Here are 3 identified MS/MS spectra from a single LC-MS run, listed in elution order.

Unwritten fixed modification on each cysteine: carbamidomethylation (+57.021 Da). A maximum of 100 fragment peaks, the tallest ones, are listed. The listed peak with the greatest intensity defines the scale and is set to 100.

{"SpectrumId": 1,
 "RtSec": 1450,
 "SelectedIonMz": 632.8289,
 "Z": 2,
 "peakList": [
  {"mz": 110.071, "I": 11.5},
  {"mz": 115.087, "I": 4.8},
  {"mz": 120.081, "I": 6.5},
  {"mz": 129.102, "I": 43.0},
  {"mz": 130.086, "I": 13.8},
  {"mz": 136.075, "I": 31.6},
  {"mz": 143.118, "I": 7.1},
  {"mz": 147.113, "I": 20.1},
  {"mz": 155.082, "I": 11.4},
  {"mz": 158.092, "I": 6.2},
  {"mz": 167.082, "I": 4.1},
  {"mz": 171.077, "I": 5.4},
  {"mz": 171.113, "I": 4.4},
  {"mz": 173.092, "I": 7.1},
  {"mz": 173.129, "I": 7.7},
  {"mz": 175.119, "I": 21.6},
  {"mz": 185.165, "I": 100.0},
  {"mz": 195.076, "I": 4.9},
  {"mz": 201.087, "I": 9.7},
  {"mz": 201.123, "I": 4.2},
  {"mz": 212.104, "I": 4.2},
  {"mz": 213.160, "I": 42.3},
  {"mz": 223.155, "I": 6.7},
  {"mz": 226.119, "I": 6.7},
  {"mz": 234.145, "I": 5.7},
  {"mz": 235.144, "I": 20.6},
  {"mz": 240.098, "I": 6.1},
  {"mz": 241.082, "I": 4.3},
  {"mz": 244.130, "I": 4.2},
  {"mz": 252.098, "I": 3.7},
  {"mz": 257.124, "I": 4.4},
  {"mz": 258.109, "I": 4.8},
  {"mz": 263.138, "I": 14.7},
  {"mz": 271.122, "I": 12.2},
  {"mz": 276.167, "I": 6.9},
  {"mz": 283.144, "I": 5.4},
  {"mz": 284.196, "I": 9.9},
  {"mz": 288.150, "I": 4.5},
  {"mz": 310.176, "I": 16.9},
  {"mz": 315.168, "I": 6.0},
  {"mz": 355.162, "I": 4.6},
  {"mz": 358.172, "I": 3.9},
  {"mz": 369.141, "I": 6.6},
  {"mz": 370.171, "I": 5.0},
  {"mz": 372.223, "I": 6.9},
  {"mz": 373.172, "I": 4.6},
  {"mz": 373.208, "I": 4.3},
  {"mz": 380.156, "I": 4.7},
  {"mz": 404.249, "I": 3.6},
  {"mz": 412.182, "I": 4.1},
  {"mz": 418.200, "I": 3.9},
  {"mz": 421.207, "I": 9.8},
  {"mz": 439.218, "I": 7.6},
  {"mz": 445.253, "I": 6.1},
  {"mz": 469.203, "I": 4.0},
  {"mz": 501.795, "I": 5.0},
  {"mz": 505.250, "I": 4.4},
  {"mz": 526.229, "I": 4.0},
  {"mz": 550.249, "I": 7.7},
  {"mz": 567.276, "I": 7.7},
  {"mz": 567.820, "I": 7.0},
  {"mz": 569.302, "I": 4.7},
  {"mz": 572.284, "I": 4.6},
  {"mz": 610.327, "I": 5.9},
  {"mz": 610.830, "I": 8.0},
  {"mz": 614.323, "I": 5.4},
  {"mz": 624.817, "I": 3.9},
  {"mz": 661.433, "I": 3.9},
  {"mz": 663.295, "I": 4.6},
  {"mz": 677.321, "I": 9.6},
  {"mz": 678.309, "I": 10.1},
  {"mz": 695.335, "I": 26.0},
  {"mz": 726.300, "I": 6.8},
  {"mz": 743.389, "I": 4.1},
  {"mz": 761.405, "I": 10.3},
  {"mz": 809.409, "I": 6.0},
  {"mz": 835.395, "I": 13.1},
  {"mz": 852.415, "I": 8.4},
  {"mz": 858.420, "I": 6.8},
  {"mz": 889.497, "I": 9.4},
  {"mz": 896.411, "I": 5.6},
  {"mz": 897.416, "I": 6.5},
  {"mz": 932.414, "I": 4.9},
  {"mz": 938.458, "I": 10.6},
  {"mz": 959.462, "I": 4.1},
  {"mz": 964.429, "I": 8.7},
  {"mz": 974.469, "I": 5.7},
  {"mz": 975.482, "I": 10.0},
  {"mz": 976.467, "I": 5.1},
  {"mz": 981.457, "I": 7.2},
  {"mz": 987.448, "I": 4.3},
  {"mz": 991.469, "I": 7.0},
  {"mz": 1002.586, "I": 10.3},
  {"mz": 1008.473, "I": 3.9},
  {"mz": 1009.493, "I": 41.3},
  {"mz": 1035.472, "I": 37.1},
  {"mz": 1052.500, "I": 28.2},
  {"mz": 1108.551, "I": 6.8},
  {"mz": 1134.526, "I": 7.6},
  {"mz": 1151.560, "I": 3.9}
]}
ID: IVAER(+0.98)QQEYK, strong
Theoretical neutral mass: 1263.6459 Da
Precursor error: -2.1 ppm
Taxon: Homo sapiens
Peak annotations:
185.165	a2
129.102	y1-H2O
213.160	b2
1035.472	y8-NH3
136.075	imm(Y)
1052.500	y8
695.335	y5
147.113	y1
310.176	y2
130.086	y1-NH3
835.395	y6-NH3
938.458	b8-NH3
678.309	y5-NH3
284.196	b3
421.207	y3-H2O
201.087	int AE
677.321	y5-H2O
964.429	y7-NH3
852.415	y6
567.276	y4
550.249	y4-NH3
439.218	y3
981.457	y7
143.118	int VA-CO
173.092	int AE-CO
240.098	int QE-H2O
809.409	b7-NH3
258.109	int QE
257.124	int QQ
171.113	int VA
418.200	y6-NH3++
358.172	int AER(+0.98)
1151.560	y9

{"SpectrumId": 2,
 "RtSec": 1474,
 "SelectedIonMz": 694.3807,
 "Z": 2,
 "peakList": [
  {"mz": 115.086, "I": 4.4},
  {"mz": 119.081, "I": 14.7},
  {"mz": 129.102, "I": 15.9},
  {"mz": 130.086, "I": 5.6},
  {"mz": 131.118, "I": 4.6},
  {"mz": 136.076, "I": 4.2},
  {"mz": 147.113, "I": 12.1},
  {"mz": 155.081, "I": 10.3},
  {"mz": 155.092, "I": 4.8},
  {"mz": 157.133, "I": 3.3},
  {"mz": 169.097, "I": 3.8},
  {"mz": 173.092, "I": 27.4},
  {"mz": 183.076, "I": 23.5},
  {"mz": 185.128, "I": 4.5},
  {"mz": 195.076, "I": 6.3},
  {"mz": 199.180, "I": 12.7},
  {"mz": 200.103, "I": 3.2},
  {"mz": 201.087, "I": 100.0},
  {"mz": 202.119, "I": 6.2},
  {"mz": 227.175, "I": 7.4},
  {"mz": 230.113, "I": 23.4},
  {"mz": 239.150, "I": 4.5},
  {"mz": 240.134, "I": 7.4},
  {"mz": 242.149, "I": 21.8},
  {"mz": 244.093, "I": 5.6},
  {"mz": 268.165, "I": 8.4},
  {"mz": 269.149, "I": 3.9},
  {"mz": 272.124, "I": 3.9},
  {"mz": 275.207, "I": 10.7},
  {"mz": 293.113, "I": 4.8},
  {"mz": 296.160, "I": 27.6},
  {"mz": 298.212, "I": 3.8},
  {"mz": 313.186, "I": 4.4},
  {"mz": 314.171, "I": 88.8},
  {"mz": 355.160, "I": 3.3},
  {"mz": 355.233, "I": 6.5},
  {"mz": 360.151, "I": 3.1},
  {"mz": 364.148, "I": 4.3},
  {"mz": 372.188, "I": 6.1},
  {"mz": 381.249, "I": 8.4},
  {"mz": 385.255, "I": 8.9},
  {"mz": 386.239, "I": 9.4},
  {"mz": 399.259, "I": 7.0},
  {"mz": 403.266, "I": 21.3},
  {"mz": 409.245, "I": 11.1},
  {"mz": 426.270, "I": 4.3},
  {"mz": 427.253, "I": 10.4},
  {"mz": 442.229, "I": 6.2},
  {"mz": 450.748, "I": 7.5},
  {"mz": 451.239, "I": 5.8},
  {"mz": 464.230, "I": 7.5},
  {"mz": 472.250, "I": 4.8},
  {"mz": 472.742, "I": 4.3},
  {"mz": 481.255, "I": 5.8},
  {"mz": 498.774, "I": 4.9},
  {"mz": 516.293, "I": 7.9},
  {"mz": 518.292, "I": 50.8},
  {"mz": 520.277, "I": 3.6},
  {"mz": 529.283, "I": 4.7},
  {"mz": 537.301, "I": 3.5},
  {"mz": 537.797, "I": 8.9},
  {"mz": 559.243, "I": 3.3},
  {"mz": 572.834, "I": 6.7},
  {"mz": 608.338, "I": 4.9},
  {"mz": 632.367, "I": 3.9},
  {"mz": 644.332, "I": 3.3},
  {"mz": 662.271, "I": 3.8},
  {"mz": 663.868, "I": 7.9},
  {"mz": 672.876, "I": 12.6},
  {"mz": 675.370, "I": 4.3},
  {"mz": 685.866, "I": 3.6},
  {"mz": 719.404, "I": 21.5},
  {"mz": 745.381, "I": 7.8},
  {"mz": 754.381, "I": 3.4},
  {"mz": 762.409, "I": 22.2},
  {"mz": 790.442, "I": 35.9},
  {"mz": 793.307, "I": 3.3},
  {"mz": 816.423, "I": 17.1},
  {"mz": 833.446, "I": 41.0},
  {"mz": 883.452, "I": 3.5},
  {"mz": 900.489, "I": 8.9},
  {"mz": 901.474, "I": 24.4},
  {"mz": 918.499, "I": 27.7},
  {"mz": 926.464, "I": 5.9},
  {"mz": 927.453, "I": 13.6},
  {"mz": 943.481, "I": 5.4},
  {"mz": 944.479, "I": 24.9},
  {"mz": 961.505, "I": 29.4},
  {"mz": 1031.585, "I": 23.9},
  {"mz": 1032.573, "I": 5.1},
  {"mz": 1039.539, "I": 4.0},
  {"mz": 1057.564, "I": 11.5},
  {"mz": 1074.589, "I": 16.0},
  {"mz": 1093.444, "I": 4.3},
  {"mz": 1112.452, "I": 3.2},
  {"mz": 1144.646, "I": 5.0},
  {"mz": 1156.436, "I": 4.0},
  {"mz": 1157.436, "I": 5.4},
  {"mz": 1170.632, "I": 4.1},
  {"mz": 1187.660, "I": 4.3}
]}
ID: EALLQASR(+0.98)DQKK, strong
Theoretical neutral mass: 1386.7467 Da
Precursor error: +0.1 ppm
Taxon: Homo sapiens
Peak annotations:
201.087	b2
314.171	b3
518.292	y4
833.446	y7
961.505	y8
296.160	b3-H2O
173.092	a2
944.479	y8-NH3
183.076	b2-H2O
762.409	y6
242.149	int LQ
403.266	y3
816.423	y7-NH3
1074.589	y9
129.102	y1-H2O
199.180	int LL-CO
147.113	y1
1057.564	y9-NH3
409.245	b4-H2O
275.207	y2
427.253	b4
386.239	y3-NH3
385.255	y3-H2O
537.797	y9++
745.381	y6-NH3
227.175	int LL
399.259	a4
355.233	int LLQ
372.188	int DQK
481.255	y8++
130.086	y1-NH3
244.093	int DQ
608.338	b6-H2O
472.250	y8-H2O++
529.283	y9-NH3++
185.128	int AL
313.186	int LQA
426.270	int ALLQ
472.742	y8-NH3++
298.212	int ALL
685.866	parent-NH3++
537.301	b5-H2O
157.133	int AL-CO
200.103	int QA
360.151	int SR(+0.98)D

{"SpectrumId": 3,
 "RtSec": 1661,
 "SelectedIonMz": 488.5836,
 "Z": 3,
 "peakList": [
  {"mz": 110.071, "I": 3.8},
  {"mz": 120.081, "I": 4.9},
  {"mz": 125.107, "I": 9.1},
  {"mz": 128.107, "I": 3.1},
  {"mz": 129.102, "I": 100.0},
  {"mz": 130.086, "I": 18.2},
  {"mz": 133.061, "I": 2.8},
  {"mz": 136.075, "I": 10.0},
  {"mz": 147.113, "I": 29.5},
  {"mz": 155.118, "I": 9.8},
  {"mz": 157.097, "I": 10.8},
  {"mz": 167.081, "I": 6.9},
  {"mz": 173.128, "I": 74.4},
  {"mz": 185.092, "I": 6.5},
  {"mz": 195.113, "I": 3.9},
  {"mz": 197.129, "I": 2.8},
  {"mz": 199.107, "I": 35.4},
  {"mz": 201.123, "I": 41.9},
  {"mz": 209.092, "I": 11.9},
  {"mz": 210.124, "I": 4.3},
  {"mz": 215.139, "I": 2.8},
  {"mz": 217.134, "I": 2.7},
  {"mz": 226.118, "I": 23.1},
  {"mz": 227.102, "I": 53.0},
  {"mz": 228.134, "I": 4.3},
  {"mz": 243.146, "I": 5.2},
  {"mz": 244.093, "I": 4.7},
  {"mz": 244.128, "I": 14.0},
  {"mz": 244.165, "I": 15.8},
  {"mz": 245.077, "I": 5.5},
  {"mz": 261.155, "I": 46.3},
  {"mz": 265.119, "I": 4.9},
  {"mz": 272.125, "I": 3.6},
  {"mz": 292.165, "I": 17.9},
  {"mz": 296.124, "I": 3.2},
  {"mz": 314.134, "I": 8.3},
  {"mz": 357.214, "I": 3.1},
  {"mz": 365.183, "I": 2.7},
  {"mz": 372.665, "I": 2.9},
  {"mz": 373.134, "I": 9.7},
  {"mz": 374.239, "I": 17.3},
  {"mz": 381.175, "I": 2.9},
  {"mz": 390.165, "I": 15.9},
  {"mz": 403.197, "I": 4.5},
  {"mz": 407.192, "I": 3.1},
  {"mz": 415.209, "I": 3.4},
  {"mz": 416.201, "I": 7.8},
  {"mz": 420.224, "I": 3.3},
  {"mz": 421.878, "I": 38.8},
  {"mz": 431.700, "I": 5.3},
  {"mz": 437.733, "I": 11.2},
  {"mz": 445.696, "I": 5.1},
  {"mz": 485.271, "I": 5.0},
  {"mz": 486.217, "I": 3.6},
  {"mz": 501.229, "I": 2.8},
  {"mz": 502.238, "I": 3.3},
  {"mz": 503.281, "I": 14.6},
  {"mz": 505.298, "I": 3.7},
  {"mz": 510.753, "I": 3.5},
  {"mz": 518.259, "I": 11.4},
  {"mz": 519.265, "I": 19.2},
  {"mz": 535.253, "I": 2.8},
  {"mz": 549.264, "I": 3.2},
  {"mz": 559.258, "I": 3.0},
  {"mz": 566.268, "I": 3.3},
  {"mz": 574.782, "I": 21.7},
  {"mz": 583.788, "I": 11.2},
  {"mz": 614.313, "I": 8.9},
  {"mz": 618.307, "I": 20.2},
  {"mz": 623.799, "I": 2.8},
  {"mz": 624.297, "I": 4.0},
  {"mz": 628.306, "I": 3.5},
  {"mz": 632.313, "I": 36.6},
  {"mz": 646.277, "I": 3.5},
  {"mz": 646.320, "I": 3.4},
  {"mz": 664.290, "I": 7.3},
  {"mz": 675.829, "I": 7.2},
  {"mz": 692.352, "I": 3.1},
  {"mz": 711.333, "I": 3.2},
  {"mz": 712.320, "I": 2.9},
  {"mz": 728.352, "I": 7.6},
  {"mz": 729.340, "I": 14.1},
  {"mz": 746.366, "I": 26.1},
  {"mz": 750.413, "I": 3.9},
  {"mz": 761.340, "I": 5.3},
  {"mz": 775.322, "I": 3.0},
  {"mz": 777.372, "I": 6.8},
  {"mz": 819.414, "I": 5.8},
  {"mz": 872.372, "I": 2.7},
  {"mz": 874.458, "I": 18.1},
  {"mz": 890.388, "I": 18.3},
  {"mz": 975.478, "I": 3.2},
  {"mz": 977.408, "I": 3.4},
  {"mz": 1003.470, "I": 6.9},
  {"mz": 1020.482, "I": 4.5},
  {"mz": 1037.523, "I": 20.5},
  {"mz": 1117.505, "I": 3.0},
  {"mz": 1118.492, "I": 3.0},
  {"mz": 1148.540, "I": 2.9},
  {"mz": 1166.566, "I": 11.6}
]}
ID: LSPEYKQN(+0.98)EINK, very strong
Theoretical neutral mass: 1462.7304 Da
Precursor error: -1.0 ppm
Taxon: Homo sapiens
Peak annotations:
129.102	y1-H2O
173.128	a2
227.102	int PE
261.155	y2
201.123	b2
421.878	y10+++
632.313	y10++
199.107	int PE-CO
147.113	y1
746.366	y6
574.782	y9-H2O++
1037.523	y8
618.307	y5
519.265	y8++
130.086	y1-NH3
874.458	y7
292.165	int YK
374.239	y3
390.165	int PEY
503.281	y4
729.340	y6-NH3
244.128	y2-NH3
209.092	int PE-H2O
1166.566	y9
518.259	int PEYK
583.788	y9++
437.733	y7++
157.097	int SP-CO
136.075	imm(Y)
373.134	int QN(+0.98)E
314.134	int SPE
728.352	y6-H2O
675.829	y11++
167.081	int SP-H2O
185.092	int SP
245.077	int N(+0.98)E
761.340	int PEYKQN(+0.98)
243.146	y2-H2O
485.271	y4-H2O
244.093	int QN(+0.98)
228.134	int IN
624.297	y10-NH3++ 13C
486.217	int QN(+0.98)EI
510.753	y8-NH3++
646.320	int PEYKQ
415.209	b7-NH3++
420.224	int YKQ
549.264	int EYKQ
296.124	int SPE-H2O
357.214	y3-NH3
623.799	y10-NH3++
535.253	int YKQN(+0.98)
501.229	int KQN(+0.98)E

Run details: Sample source (organism): Homo sapiens. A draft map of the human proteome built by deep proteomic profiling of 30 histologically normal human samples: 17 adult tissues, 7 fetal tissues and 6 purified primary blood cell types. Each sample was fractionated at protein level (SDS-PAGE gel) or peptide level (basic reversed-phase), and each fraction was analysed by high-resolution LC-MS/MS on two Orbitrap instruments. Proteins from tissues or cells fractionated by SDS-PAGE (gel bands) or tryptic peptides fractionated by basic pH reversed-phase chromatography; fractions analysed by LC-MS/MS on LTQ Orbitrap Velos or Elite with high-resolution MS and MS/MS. Sample conditions: clinical group: histologically normal; time: adult; material: spinal cord; extract: basic reversed-phase peptide fractionation; method: basic reversed-phase fractionation, LTQ Orbitrap Elite; fraction: 19. Protease: trypsin. Fragmentation mode: HCD.